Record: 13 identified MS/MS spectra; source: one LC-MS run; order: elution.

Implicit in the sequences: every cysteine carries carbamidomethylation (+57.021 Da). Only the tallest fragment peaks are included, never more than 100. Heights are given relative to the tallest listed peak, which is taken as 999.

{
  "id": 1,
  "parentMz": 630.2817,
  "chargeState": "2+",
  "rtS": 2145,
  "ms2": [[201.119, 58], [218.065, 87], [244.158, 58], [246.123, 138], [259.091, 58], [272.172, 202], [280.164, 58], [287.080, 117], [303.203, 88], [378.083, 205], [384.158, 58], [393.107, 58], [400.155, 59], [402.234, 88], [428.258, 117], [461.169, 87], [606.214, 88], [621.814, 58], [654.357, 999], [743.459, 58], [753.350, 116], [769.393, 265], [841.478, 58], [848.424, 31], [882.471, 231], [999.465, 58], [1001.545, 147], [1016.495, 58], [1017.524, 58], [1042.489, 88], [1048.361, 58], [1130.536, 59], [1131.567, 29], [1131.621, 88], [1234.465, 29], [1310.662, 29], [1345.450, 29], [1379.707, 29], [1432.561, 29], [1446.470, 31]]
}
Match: CGCIDPEGVPR (secure, 99%)
Elemental formula: C50H82N16O18S2; Neutral mass: 1258.549 Da; Residues whose order the peaks leave open: C1-G2, P6-E7, G8-V9, P10-R11
Assignments: y2 at 272.17 | b3 at 378.08 | y4 at 428.26 | y6 at 654.36 | y7 at 769.39 | y8 at 882.47 | y9 at 1042.49

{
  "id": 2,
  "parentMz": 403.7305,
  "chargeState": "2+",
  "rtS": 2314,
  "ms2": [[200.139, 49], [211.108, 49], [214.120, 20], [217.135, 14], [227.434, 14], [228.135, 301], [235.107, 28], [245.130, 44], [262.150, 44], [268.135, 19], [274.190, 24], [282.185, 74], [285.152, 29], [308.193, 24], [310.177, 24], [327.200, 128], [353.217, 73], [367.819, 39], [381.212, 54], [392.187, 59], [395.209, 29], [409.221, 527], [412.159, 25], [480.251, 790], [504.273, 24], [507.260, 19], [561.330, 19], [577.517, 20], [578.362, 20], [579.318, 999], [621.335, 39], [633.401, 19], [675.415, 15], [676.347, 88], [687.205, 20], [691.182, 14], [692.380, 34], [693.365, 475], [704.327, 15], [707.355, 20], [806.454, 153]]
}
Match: LNVAFSR (secure, 99%)
Elemental formula: C36H59N11O10; Neutral mass: 805.446 Da; Residues whose order the peaks leave open: S6-R7
Assignments: a2 at 200.14 | b2-NH3 at 211.11 | internal NV at 214.12 | b2 at 228.14 | internal FS at 235.11 | y2 at 262.15 | internal NVA at 285.15 | b3-NH3 at 310.18 | b3 at 327.20 | b4-NH3 at 381.21 | y3-NH3 at 392.19 | precursor-NH3 2+ at 395.21 | y3 at 409.22 | y4 at 480.25 | y5 at 579.32 | y6-NH3 at 676.35 | y6 at 693.37 | precursor at 806.45

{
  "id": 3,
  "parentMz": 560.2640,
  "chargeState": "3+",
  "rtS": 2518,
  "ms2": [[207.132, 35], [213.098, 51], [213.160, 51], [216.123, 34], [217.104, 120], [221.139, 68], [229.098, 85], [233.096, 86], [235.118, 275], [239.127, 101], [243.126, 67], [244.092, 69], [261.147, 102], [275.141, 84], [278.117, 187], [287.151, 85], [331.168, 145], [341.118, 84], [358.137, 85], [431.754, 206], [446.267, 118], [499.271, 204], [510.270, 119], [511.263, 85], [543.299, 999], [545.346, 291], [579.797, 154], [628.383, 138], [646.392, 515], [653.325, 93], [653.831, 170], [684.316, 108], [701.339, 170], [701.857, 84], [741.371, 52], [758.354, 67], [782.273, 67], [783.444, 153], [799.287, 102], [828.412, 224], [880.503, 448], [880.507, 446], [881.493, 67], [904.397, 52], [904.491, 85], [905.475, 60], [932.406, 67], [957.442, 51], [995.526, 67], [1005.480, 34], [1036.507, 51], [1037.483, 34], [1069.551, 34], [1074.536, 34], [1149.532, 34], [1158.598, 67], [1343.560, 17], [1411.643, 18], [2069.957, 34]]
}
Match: YNNEYDPHTVLSAR (secure, 99%)
Elemental formula: C73H107N21O25; Neutral mass: 1677.770 Da; Residues whose order the peaks leave open: N3-E4, L11-R14
Assignments: b2 at 278.12 | internal NNE at 358.14 | y8-H2O 2+ at 431.75 | y4 at 446.27 | y5 at 545.35 | y10 2+ at 579.80 | y6-H2O at 628.38 | y6 at 646.39 | y12 2+ at 701.34 | y13 2+ at 758.35 | b6-NH3 at 782.27 | y7 at 783.44 | b6 at 799.29 | y8 at 880.50 | y9 at 995.53 | y10 at 1158.60

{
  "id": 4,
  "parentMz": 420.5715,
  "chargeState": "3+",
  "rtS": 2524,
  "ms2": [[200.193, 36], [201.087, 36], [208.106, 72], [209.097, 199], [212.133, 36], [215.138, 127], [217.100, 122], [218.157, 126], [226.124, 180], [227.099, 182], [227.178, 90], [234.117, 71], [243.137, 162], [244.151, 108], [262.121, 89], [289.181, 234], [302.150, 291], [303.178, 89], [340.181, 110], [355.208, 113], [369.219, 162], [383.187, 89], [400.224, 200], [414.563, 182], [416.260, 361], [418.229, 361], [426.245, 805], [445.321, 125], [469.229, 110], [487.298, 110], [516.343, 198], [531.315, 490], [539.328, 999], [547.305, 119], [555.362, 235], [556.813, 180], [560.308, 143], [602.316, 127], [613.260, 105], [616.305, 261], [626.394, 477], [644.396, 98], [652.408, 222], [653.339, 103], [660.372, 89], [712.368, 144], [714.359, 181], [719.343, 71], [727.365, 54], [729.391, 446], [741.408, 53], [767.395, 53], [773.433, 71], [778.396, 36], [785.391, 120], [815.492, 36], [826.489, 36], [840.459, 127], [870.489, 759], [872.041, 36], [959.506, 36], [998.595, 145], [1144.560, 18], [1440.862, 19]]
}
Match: FNKPEILEAAK (secure, 99%)
Elemental formula: C58H94N14O17; Neutral mass: 1258.693 Da; Residues whose order the peaks leave open: E8-K11
Assignments: b2 at 262.12 | y4-H2O at 400.22 | precursor-H2O 3+ at 414.56 | y4 at 418.23 | y5 at 531.32 | y10 2+ at 556.81 | b5 at 616.31 | y6-H2O at 626.39 | y6 at 644.40 | b6-NH3 at 712.37 | b6 at 729.39 | y7 at 773.43 | y8 at 870.49 | y9 at 998.60

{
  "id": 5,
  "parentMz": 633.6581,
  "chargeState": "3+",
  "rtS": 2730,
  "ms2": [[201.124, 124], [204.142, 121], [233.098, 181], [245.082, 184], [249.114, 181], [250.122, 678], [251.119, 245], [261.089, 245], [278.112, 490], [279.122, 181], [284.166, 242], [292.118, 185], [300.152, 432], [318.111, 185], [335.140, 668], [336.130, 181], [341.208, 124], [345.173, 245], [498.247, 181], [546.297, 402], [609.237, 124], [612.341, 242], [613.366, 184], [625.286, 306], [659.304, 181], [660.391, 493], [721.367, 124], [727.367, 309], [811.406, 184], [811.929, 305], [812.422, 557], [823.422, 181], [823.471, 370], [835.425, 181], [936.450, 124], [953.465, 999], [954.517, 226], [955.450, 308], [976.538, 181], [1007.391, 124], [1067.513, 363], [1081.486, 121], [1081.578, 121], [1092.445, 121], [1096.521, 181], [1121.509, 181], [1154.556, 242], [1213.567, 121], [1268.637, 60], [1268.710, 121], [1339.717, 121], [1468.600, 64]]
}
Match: NYGILADAKPEDLSQHK (probable, 90%)
Elemental formula: C83H131N23O28; Neutral mass: 1897.952 Da; Residues whose order the peaks leave open: N1-Y2, I4-A8, P10-E11, L13-Q15, H16-K17
Assignments: a2 at 250.12 | b2-NH3 at 261.09 | b2 at 278.11 | y2 at 284.17 | internal LAD at 300.15 | b3-NH3 at 318.11 | b3 at 335.14 | y5 at 612.34 | y6 at 727.37 | y8-NH3 at 936.45 | y8 at 953.47 | y9 at 1081.58

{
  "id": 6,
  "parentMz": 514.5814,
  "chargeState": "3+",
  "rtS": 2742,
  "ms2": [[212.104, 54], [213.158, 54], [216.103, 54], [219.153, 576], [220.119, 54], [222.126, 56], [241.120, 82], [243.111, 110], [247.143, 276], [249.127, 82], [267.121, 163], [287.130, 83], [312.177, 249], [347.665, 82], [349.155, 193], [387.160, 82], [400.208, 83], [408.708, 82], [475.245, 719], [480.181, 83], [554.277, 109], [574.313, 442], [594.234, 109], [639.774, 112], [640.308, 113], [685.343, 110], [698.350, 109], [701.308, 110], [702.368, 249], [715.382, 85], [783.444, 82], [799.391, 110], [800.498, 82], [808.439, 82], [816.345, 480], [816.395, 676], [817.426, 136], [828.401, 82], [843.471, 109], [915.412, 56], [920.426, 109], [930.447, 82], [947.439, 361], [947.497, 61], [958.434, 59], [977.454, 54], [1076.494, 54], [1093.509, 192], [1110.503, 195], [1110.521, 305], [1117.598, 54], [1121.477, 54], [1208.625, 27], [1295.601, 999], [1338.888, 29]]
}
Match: FVGQYMNQVYHR (secure, 99%)
Elemental formula: C70H100N20O18S; Neutral mass: 1540.722 Da; Residues whose order the peaks leave open: F1-V2, G3-Q4, H11-R12
Assignments: a2 at 219.15 | internal NQ at 243.11 | b2 at 247.14 | y2 at 312.18 | y6 2+ at 408.71 | y3 at 475.25 | y4 at 574.31 | y5-NH3 at 685.34 | y5 at 702.37 | y6-NH3 at 799.39 | y6 at 816.40 | y7 at 947.44 | y8-NH3 at 1093.51 | y8 at 1110.52 | y10 at 1295.60

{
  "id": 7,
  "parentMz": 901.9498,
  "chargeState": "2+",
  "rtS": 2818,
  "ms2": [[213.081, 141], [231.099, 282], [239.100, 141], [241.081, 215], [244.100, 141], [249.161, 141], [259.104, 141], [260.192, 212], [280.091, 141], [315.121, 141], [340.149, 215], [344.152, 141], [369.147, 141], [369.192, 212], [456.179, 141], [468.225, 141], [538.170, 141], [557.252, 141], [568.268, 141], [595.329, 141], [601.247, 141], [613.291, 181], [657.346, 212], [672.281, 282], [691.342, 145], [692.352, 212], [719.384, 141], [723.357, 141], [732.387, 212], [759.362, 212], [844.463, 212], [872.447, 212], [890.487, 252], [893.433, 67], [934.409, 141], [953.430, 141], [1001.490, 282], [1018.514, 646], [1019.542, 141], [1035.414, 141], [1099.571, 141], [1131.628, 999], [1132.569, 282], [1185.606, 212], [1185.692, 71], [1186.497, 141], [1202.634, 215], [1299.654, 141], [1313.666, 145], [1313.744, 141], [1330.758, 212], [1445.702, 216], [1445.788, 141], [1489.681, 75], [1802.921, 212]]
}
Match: EEVDQAIQSAHTAYLK (probable, 90%)
Elemental formula: C78H123N21O28; Neutral mass: 1801.885 Da; Residues whose order the peaks leave open: E1-Q5, S9-Y14, L15-K16
Assignments: a2 at 231.10 | b2-H2O at 241.08 | y2 at 260.19 | b3-H2O at 340.15 | b5 at 601.25 | y12-NH3 2+ at 657.35 | b6 at 672.28 | y8-H2O at 872.45 | y8 at 890.49 | precursor-NH3 2+ at 893.43 | y9-NH3 at 1001.49 | y9 at 1018.51 | y10 at 1131.63 | y11-NH3 at 1185.61 | y11 at 1202.63 | y12-NH3 at 1313.67

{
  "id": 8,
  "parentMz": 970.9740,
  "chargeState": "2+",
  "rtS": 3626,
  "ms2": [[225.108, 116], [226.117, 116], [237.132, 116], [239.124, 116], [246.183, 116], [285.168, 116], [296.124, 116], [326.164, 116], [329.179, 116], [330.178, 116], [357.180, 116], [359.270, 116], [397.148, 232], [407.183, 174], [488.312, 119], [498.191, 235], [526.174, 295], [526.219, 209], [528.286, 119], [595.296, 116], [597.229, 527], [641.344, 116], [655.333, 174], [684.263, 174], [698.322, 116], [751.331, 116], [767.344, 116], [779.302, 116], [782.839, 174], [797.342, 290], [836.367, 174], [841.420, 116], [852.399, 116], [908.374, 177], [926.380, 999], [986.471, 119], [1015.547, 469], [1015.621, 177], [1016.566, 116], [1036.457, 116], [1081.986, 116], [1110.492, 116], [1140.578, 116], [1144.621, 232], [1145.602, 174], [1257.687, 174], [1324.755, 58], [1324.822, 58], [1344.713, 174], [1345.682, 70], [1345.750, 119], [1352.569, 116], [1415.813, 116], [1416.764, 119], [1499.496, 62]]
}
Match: GSDHEASLEPSELTELVK (secure, 99%)
Elemental formula: C82H133N21O33; Neutral mass: 1939.933 Da; Residues whose order the peaks leave open: G1-D3, E5-A6, P10-T14, V17-K18
Assignments: y2 at 246.18 | y3 at 359.27 | b4 at 397.15 | y4 at 488.31 | b6 at 597.23 | b7 at 684.26 | b15-H2O 2+ at 782.84 | b8 at 797.34 | y15 2+ at 841.42 | b9-H2O at 908.37 | b9 at 926.38 | y9 at 1015.55 | y10 at 1144.62 | y11 at 1257.69 | y12 at 1344.71

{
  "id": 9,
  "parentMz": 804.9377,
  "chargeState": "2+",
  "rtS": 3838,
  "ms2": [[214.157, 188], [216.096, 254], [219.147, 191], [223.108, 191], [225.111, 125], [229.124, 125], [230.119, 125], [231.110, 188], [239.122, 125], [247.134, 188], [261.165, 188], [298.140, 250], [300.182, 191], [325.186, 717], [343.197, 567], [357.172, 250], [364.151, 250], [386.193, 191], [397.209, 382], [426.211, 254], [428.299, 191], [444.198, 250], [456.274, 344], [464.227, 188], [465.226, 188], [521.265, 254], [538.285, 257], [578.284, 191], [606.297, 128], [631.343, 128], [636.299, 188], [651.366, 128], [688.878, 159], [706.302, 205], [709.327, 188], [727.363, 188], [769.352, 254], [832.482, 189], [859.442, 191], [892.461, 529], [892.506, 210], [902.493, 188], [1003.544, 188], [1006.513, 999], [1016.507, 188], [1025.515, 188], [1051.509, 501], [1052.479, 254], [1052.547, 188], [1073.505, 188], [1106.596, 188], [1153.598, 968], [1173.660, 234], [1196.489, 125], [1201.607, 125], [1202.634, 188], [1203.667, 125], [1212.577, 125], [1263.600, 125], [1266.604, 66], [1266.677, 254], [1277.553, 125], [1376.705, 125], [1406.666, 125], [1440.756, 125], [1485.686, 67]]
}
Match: ITQLFNSPGLEVYK (probable, 90%)
Elemental formula: C75H117N17O22; Neutral mass: 1607.861 Da; Residues whose order the peaks leave open: I1-Q3, S7-G9, E11-K14
Assignments: b3-H2O at 325.19 | b3 at 343.20 | internal PGLE at 397.21 | b4 at 456.27 | y4-NH3 at 521.27 | y4 at 538.29 | y5 at 651.37 | y8 at 892.46 | y9 at 1006.51 | y10 at 1153.60 | y11 at 1266.68 | y12-H2O at 1376.71

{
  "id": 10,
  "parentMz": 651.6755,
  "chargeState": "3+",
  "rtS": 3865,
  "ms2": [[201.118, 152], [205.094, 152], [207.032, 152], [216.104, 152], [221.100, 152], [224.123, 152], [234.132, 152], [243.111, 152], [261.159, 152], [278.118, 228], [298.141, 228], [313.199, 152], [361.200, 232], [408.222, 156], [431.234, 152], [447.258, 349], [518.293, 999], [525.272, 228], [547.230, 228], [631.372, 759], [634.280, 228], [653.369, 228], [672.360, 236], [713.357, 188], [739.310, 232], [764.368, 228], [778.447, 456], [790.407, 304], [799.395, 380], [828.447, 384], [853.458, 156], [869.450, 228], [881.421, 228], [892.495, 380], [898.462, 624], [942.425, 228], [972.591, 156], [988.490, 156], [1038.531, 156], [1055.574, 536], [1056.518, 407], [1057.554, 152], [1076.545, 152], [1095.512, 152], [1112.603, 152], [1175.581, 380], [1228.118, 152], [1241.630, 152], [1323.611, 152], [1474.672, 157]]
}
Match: AKEVNQEVYNFLATAGAK (probable, 90%)
Elemental formula: C87H137N23O28; Neutral mass: 1952.005 Da; Residues whose order the peaks leave open: A1-E7, T14-K18
Assignments: y5 at 447.26 | y6 at 518.29 | b5-NH3 at 525.27 | y7 at 631.37 | y8 at 778.45 | b7 at 799.40 | b8-NH3 at 881.42 | y9 at 892.50 | b8 at 898.46 | y10-NH3 at 1038.53 | b10 at 1175.58

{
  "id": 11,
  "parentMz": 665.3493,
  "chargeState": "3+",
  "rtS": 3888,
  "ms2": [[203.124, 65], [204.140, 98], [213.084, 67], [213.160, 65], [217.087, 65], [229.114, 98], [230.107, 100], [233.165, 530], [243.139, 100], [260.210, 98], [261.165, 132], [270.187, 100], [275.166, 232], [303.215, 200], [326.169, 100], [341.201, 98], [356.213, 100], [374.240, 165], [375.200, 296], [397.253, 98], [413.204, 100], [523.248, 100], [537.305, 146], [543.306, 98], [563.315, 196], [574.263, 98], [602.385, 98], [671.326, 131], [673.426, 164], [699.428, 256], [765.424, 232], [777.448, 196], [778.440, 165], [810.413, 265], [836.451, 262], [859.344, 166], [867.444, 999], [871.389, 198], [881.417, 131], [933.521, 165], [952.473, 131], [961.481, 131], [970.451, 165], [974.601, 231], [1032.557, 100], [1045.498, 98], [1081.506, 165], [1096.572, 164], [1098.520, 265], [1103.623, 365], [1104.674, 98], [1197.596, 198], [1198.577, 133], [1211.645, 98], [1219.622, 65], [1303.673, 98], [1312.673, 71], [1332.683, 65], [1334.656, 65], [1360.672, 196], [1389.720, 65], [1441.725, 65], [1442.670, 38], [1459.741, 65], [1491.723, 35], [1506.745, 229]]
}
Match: FLNLGDDRNIAEVYVAGK (secure, 99%)
Elemental formula: C89H140N24O28; Neutral mass: 1993.026 Da; Residues whose order the peaks leave open: F1-L2, G5-N9, E12-V13, A16-K18
Assignments: a2 at 233.17 | b2 at 261.17 | y3 at 275.17 | y4 at 374.24 | b3 at 375.20 | b9 2+ at 523.25 | y5 at 537.31 | b12-NH3 2+ at 671.33 | y7 at 765.42 | y15 2+ at 810.41 | y8 at 836.45 | y16 2+ at 867.44 | b9 at 1045.50 | y14 at 1506.75

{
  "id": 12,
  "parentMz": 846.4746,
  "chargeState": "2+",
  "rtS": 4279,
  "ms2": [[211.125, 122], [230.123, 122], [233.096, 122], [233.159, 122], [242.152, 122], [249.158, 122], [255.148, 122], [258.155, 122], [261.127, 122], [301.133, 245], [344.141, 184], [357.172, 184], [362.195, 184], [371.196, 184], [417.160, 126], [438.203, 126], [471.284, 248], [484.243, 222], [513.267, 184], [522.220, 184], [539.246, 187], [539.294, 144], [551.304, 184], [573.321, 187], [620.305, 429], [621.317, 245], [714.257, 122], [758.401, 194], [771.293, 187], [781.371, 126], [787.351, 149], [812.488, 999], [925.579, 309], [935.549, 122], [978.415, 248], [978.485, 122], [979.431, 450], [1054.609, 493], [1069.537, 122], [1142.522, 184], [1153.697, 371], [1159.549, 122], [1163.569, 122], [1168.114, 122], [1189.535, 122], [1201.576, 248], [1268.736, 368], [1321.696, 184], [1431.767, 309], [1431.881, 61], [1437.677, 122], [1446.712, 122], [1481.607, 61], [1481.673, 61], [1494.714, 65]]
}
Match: FLYDVELPIADKIR (probable, 90%)
Elemental formula: C80H126N18O22; Neutral mass: 1690.935 Da; Residues whose order the peaks leave open: F1-L2, P8-R14
Assignments: a2 at 233.16 | internal DVE at 344.14 | b4 at 539.25 | b5-H2O at 620.31 | y7 at 812.49 | y8 at 925.58 | y9 at 1054.61 | y10 at 1153.70 | y11 at 1268.74 | y12 at 1431.77

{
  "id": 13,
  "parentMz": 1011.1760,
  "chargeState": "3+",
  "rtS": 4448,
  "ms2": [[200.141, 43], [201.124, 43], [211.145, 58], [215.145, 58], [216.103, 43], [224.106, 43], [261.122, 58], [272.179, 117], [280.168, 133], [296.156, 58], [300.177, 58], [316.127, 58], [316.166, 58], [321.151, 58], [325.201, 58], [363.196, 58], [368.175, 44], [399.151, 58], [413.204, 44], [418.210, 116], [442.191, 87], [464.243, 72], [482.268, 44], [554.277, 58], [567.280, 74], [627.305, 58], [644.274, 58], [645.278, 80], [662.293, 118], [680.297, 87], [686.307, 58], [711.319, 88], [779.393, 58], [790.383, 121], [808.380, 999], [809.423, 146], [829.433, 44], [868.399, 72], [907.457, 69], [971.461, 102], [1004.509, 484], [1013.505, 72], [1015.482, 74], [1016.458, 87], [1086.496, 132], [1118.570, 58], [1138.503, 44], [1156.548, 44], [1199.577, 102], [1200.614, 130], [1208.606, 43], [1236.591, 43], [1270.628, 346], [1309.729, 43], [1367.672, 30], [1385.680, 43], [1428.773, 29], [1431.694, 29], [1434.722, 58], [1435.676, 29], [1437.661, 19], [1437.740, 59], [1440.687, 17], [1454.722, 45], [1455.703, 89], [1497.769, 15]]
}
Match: WITSGEGHFAIAPSPLSYIPVPGSGFTDK (probable, 90%)
Elemental formula: C142H207N33O41; Neutral mass: 3030.506 Da; Residues whose order the peaks leave open: W1-H8, P15-I19, G23-S24, G25-T27, D28-K29
Assignments: internal LS at 201.12 | internal PL at 211.15 | a2 at 272.18 | y5 at 567.28 | y7 at 711.32 | y8-H2O at 790.38 | y8 at 808.38 | b8 at 868.40 | y9 at 907.46 | y10 at 1004.51 | b9 at 1015.48 | b10 at 1086.50 | b11 at 1199.58 | b12 at 1270.63 | b13 at 1367.67 | b27 2+ at 1385.68 | b14 at 1454.72

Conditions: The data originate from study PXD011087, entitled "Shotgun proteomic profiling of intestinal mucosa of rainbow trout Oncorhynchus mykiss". Biological source: Oncorhynchus mykiss. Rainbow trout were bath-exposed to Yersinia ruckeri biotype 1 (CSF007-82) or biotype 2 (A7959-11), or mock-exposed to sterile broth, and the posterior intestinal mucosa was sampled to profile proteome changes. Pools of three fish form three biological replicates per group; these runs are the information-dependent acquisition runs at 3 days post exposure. enzyme=trypsin. What were the spectra measured on? TripleTOF 5600.